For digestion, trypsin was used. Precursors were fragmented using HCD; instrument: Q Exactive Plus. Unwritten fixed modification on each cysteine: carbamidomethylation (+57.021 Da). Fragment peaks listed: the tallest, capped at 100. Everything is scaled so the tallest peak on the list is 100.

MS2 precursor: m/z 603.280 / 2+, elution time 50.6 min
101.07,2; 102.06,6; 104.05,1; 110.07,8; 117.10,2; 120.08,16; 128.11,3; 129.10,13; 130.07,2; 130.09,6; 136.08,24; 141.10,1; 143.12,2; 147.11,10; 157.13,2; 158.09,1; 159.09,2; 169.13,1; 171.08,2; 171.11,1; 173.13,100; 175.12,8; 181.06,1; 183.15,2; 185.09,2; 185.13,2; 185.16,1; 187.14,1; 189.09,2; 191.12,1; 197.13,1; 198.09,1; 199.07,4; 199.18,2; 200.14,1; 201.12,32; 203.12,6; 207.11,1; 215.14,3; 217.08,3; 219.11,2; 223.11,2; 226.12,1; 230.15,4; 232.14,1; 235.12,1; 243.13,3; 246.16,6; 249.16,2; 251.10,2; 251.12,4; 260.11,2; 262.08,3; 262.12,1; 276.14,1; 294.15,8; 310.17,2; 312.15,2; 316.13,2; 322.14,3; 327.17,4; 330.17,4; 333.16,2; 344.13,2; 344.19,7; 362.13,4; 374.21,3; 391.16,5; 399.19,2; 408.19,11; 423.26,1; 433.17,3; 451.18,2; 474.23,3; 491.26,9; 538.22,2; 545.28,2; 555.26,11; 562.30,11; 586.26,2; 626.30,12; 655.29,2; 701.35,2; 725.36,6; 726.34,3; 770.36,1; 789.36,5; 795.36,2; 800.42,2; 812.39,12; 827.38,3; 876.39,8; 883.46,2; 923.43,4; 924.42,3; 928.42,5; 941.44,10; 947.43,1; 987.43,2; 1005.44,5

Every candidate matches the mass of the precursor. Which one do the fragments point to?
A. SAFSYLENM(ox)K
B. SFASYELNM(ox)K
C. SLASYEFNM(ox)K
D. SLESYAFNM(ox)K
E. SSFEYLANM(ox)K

D - SLESYAFNM(ox)K. Ion matches (b and y): 3 for A, 3 for B, 6 for C, 10 for D and 5 for E.

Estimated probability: 99%
Ions assigned:
102.06 imm E
104.05 imm M
120.08 imm F
129.10 y1-18
130.09 y1-17
136.08 imm Y
147.11 y1
173.13 a2
189.09 ES-28 internal
191.12 AF-28 internal
199.07 ES-18 internal
201.12 b2
215.14 LE-28 internal
217.08 ES internal
219.11 AF internal
230.15 y2-64
243.13 LE internal
262.08 NM(ox) internal
262.12 FN internal
276.14 y2-18
294.15 y2
312.15 b3-18
322.14 SYA internal
330.17 b3
333.16 AFN internal
344.19 y3-64
391.16 y3-17
399.19 b4-18
408.19 y3
451.18 ESYA internal
491.26 y4-64
555.26 y4
562.30 y5-64
626.30 y5
725.36 y6-64
789.36 y6
812.39 y7-64
876.39 y7
941.44 y8-64
987.43 y8-18
1005.44 y8